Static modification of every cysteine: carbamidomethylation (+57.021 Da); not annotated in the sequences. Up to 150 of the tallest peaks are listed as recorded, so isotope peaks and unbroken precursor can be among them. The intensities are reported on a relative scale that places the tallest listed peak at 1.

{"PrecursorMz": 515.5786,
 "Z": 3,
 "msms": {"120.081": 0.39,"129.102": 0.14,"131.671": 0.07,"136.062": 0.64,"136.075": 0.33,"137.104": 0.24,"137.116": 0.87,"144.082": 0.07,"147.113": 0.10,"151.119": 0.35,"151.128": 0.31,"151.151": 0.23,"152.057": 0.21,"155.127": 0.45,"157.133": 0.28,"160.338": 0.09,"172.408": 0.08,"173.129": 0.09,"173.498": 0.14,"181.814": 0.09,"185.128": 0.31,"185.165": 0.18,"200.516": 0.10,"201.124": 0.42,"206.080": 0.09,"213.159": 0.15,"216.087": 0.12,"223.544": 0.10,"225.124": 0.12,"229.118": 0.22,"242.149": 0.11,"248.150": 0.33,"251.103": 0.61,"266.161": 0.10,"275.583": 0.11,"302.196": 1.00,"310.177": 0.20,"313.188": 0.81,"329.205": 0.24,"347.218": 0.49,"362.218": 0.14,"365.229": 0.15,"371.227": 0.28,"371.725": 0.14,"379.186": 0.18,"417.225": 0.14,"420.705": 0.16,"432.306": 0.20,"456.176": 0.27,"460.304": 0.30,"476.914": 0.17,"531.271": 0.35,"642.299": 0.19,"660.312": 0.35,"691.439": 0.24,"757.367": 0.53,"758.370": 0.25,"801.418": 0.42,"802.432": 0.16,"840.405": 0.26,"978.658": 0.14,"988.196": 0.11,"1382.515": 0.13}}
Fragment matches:
ion	m/z
y1+ +K[Label:13C(6)15N(2)]	155.13
y2+ +F	302.20
y3+ +D	417.23
y4+ +N	531.27
y5+ +E	660.31
y6+ +P	757.37
y6++	379.19
b2+ +EK[Label:13C(6)15N(2)]	266.16
b3+ +V	365.23
y1-H2O+	137.12
y5-H2O+	642.30
y7-H3PO4+	840.41
y7-H3PO4++	420.71
b2-H2O+	248.15
b3-H2O+	347.22
b4-H2O+	460.30
internal PEND	456.18
immonium F	120.08
y6+ isotope	758.37
Best hit: EK[Label:13C(6)15N(2)]VIET[Phospho]PENDFK[Label:13C(6)15N(2)]
ID confidence: confident, 99%
Chemical formula: C52[13C]12H102N11[15N]4O26P; Monoisotopic mass: 1543.7142 Da; Explained intensity: 42%; Cleavages seen: 8 of 11; Taxon: Homo sapiens; Neutral mass: 1543.714 Da

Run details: In terms of species, the sample is from Homo sapiens. Run on Orbitrap Fusion.